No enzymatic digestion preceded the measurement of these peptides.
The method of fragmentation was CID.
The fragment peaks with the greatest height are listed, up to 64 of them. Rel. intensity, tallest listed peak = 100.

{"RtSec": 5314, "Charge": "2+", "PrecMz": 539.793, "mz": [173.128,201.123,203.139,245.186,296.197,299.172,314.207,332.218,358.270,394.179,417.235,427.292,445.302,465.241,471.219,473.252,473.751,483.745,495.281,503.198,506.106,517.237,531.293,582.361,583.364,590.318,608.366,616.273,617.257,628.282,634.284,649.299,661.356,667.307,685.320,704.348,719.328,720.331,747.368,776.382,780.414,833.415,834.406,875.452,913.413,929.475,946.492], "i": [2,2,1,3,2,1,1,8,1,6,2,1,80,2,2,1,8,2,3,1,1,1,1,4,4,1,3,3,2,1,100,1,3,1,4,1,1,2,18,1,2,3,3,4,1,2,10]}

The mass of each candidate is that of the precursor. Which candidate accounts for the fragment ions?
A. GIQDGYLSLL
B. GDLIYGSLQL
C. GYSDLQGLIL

The answer is GIQDGYLSLL, option A.

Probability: 0.99
Annotation: b6 = 634.284, y4 = 445.302, b7 = 747.368, y3 = 332.218, y2 = 245.186, y5 = 608.366, b6-H2O = 616.273, b8 = 834.406, b5 = 471.219, y7 = 780.414, int LS = 201.123, b6-NH3 = 617.257, int LS-CO = 173.128, b9-H2O = 929.475, y4-H2O = 427.292, b3 = 299.172, y3-H2O = 314.207
Likely co-fragmented peptide: TYSVSFPMF (2+, m/z 539.75): y3 = 394.179, y5 = 628.282, b6 = 685.320, b8 = 913.413